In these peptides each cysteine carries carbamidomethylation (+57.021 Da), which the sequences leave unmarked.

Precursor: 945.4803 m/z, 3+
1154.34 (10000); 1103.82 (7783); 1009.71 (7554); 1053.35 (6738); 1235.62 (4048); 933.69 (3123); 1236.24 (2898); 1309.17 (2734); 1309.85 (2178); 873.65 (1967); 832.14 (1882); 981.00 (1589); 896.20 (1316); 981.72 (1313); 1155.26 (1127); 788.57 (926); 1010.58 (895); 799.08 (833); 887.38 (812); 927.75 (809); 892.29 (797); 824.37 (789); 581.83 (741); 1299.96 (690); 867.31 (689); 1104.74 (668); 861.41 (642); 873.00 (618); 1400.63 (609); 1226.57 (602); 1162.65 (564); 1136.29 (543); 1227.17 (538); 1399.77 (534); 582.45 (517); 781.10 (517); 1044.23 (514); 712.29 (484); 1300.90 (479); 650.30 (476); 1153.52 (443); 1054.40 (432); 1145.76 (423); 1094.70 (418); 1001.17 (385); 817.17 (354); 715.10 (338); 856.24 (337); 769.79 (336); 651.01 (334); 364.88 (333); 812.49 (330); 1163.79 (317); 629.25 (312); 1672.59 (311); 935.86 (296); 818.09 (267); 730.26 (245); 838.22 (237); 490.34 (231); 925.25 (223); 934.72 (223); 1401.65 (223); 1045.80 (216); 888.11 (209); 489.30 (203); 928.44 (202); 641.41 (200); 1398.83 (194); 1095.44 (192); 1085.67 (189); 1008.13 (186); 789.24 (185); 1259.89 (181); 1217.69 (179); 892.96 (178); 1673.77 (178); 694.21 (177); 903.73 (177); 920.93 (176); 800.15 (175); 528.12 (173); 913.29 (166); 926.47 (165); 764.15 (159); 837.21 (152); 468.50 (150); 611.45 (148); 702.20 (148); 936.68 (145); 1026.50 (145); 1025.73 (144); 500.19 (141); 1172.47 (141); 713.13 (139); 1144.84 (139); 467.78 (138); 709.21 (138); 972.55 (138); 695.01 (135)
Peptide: GCFYTTSGGLQSFEHPLNELKPVPR
Reliability: near certain
Mods: only the fixed ones; Molecular formula: C127H192N34O38S; Precursor error: +11.7 ppm; Backbone bonds with an ion: 12 of 24; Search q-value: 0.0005; Precursor neutral mass: 2833.419 Da; Order not fixed by the main ion series: G1-C2, G9-L10, E14-H15, P16-R25
Peak annotations:
581.83,y10^2
629.25,b5
712.29,b6-18
713.13,b6-18+i
715.10,y12^2
730.26,b6
788.57,y13^2
817.17,b7
832.14,y14^2
856.24,b8-18
896.20,y15^2
981.00,y17^2
1009.71,y18^2
1053.35,y19^2
1103.82,y20^2
1154.34,y21^2
1162.65,y10
1163.79,y10+i
1235.62,y22^2
1309.17,y23^2
1672.59,b15
1673.77,b15+i

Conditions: Organism: Oryza sativa. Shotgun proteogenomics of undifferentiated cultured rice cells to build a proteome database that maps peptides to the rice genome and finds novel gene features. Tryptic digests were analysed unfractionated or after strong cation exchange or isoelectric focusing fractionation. Experimental condition: material: undifferentiated cultured cells; extract: tryptic digest; fraction: IEF fraction 5. Peptides were produced with trypsin as the protease. Instrument | LTQ Orbitrap. Fragments were measured at unit resolution, so match them within 0.5 m/z.